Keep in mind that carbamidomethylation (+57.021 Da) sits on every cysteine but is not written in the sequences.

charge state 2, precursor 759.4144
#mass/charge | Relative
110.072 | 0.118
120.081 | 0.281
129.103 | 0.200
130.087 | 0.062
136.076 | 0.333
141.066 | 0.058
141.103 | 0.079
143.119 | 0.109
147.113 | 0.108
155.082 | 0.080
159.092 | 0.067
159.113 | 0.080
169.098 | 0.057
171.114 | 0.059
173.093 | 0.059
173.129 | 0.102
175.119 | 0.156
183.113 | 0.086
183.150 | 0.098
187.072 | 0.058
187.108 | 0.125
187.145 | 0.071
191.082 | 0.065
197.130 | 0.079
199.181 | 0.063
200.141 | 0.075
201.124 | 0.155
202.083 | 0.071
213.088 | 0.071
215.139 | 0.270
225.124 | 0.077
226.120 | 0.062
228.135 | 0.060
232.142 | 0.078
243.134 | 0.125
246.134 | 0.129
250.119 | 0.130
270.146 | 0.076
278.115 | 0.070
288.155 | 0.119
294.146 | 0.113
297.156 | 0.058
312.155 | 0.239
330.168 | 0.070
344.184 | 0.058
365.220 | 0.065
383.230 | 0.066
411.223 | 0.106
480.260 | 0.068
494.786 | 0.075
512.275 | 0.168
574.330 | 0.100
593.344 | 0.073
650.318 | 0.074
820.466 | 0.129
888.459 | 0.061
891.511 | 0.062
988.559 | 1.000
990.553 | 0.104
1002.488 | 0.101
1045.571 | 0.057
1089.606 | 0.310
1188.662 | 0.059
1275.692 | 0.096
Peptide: ELSVTPAGAVIFASR
Probability: 0.90
Modifications: none; Molecular formula: C68H112N18O21; Precursor error: -7.0 ppm; Neutral mass: 1516.814 Da; Order not fixed by the main ion series: E1-L2, G8-V10, F12-S14
Peak identities:
m/z 988.559: y10
m/z 1089.606: y11
m/z 120.081: immonium F
m/z 215.139: a2
m/z 312.155: b3-H2O
m/z 512.275: b5-H2O
m/z 175.119: y1
m/z 201.124: LS internal
m/z 820.466: y8
m/z 187.108: SV internal
m/z 243.134: b2
m/z 288.155: SVT internal
m/z 143.119: AV-CO internal
m/z 411.223: b4-H2O
m/z 173.129: LS-CO internal
m/z 1275.692: y13
m/z 183.113: LS-H2O internal
m/z 159.113: SV-CO internal
m/z 141.103: PA-CO internal
m/z 225.124: b2-H2O
m/z 270.146: TPA internal
m/z 494.786: y10(2+)
m/z 593.344: y5
m/z 330.168: b3
m/z 480.260: y4
m/z 226.120: PAG internal
m/z 891.511: y9
m/z 228.135: GAV internal
m/z 1188.662: y12
m/z 171.114: AV internal
m/z 297.156: PAGA internal
m/z 169.098: PA internal

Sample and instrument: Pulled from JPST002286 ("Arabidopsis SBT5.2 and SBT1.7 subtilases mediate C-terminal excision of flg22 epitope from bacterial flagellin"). Recorded for this sample: organism: Arabidopsis thaliana; strain: Columbia; material: submerged culture medium; genotype: wild type; medium: B5 liquid medium with 1% sucrose; extract: Lys-C/trypsin digest. The protein sample was treated with trypsin for digestion. Mass spectrometer: Q Exactive. Fragmentation method: HCD.